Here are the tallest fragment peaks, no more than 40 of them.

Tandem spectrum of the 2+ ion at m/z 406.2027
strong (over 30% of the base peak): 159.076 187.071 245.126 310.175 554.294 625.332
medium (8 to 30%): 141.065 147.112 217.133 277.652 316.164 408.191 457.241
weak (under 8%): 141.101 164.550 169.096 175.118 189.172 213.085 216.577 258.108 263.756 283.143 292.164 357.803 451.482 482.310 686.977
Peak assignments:
- 159.076: a2
- 187.071: b2
- 554.294: y4
- 310.175: y2
- 625.332: y5
- 245.126: internal-PF
- 217.133: internal-PF-28
- 457.241: y3
- 277.652: y4(2+)
- 147.112: y1
- 408.191: internal-PFY
- 316.164: internal-APF
- 292.164: y2-18
- 169.096: internal-AP
- 141.101: internal-AP-28
- 258.108: b3
Possible identities:
* DAAPFYK (high)
Molecular formula: C39H54N8O11; Precursor mass error: -0.4 ppm; Share of listed intensity explained: 91%

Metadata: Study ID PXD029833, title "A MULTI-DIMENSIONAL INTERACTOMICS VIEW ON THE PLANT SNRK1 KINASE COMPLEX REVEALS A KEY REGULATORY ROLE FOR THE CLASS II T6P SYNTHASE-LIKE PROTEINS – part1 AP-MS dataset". organism=Arabidopsis thaliana. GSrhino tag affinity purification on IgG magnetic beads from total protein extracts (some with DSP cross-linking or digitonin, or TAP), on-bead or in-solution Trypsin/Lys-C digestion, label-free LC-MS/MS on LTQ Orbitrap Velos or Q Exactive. The proteins underwent trypsin digestion.